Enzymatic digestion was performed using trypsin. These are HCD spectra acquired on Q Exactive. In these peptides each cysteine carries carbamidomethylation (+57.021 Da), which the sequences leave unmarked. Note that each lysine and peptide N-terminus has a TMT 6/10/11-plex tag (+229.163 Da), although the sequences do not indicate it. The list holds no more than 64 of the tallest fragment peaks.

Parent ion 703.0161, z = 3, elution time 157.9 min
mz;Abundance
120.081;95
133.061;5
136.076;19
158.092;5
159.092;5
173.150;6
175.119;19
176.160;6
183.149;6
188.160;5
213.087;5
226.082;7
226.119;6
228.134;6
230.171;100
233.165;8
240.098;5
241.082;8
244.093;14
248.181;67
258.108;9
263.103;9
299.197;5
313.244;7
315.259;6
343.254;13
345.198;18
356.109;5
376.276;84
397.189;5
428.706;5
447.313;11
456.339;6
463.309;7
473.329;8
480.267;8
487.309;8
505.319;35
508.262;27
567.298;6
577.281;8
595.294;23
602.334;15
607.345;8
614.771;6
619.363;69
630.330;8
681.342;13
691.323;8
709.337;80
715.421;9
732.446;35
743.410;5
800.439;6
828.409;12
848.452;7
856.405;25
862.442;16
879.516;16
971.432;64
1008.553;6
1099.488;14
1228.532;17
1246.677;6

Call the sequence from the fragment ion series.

A precursor at m/z 703.0161 with charge 3+ means a neutral mass of 2106.026 Da.

The y series goes from the C-terminus, and its starting value is water plus a proton (19.018):
y1 376.276: +357.258 = K(+229.16)
y2 505.319: +129.043 = E
y3 619.363: +114.044 = N
y4 732.446: +113.083 = L/I
y5 879.516: +147.070 = F
y6 1008.553: +129.037 = E
Final y -> MH+: 1098.48 = an unassigned stretch

b series, N-terminal residue first, counted from a proton (1.007):
b1 345.198: +344.191 = D with the terminal +229.16
b2 508.262: +163.064 = Y
b3 595.294: +87.032 = S
b4 709.337: +114.043 = N
b5 856.405: +147.068 = F
b6 971.432: +115.027 = D
b7 1099.488: +128.056 = Q
b8 1228.532: +129.044 = E

DYSNFDQEFLNEK, calculated mass 2106.031 Da, is the peptide that was matched. These steps cannot tell L from I.

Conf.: confident, 99%
Assignments: 230.171 [cleaved tag], 120.081 [immonium F], 376.276 [y1], 709.337 [b4], 619.363 [y3], 971.432 [b6], 732.446 [y4], 505.319 [y2], 508.262 [b2], 856.405 [b5], 595.294 [b3], 136.076 [immonium Y], 345.198 [b1], 1228.532 [b8], 879.516 [y5], 602.334 [y3-NH3], 1099.488 [b7], 244.093 [int DQ], 681.342 [a4], 828.409 [a5], 263.103 [int FD], 715.421 [y4-NH3], 258.108 [int QE], 480.267 [a2], 691.323 [b4-H2O], 577.281 [b3-H2O], 487.309 [y2-H2O], 1008.553 [y6], 228.134 [int LN], 567.298 [a3], 240.098 [int QE-H2O]